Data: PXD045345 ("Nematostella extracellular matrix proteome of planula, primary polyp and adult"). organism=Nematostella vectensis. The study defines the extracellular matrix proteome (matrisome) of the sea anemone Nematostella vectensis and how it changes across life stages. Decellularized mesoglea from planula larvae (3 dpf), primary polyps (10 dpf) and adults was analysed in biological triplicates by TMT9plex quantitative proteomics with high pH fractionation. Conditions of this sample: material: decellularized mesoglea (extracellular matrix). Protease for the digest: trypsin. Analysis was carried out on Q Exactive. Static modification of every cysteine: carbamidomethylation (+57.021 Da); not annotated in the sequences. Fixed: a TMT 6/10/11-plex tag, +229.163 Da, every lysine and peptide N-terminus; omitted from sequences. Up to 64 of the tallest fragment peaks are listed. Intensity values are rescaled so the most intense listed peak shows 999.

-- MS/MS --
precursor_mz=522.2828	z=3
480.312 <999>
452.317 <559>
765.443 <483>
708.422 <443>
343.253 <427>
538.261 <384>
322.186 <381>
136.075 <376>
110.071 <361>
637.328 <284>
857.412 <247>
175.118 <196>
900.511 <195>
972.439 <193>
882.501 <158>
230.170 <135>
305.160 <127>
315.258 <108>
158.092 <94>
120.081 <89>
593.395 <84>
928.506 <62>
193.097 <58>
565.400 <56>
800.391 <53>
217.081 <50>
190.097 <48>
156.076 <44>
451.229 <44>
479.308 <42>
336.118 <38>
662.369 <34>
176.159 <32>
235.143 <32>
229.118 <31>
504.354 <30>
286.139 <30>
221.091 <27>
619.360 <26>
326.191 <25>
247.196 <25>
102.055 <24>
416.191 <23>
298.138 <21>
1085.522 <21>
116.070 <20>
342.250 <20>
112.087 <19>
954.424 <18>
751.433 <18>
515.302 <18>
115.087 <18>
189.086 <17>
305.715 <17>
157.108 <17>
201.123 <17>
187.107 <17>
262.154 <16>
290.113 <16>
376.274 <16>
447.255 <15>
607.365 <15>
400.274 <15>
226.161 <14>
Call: LHLDGYVSEFR (high)
Modified residues: only the fixed ones; Molecular formula: C69[13C]4H110N17[15N]O20; Bond coverage: 10 of 10; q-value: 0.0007; Organism: Nematostella vectensis
Peaks accounted for:
m/z 480.312: b2+
m/z 452.317: a2+
m/z 765.443: b5+
m/z 708.422: b4+
m/z 343.253: b1+
m/z 538.261: y4+
m/z 322.186: y2+
m/z 136.075: imm Y
m/z 110.071: imm H
m/z 637.328: y5+
m/z 857.412: y7+
m/z 175.118: y1+
m/z 900.511: a6+
m/z 972.439: y8+
m/z 230.170: tag ion
m/z 305.160: y2-NH3+
m/z 315.258: a1+
m/z 158.092: y1-NH3+
m/z 120.081: imm F
m/z 593.395: b3+
m/z 928.506: b6+
m/z 193.097: int. GY-CO
m/z 565.400: a3+
m/z 800.391: y6+
m/z 217.081: int. SE
m/z 451.229: y3+
m/z 336.118: int. DGY
m/z 229.118: int. LD
m/z 286.139: int. LDG
m/z 221.091: int. GY
m/z 102.055: imm E
m/z 1085.522: y9+
m/z 112.087: imm R-NH3
m/z 954.424: y8-H2O+
m/z 189.086: int. SE-CO
m/z 157.108: y1-H2O+
m/z 201.123: int. LD-CO
m/z 187.107: int. VS